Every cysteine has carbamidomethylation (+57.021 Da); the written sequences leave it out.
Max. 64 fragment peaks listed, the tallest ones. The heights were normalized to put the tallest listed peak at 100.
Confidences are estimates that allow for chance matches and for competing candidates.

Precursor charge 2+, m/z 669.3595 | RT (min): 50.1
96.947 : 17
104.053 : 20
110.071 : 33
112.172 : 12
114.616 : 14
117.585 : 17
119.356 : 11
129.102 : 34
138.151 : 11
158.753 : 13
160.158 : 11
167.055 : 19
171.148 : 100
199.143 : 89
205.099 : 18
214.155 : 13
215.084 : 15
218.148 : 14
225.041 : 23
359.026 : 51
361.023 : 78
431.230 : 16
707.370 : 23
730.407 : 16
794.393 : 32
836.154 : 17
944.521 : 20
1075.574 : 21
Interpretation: VVMTLSGAM[+15.9949]TIAK
Chance of being right: 90%
Calculated mass: 1336.7094 Da
Precursor error: -3.7 ppm
Neutral mass: 1336.704 Da
Order taken from the database: M3-T4, L5-S6, G7-I11, A12-K13
Interpreted peaks: y2 at 218.148 | y7 at 707.370 | b2 at 199.143 | b4 at 431.230 | y1-H2O at 129.102 | y8-CH4SO at 730.407 | y11-CH4SO at 1075.574 | a2 at 171.148 | M immonium at 104.053

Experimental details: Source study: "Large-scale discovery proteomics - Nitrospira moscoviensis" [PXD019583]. Material from Nitrospira moscoviensis was analysed. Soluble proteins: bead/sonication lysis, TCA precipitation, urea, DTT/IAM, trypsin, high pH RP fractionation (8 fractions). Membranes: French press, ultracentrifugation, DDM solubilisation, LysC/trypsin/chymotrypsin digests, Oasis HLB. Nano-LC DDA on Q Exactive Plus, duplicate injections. Experimental condition: run type: fraction series; strain: M-1; genome: NZ_CP011801.1; material: cells; medium: NOB mineral salts medium with nitrite; setting: membrane bioreactor, steady state; extract: soluble protein fraction, high pH reversed-phase fractionated; fraction: high pH fraction 7. Protein digestion was performed with trypsin.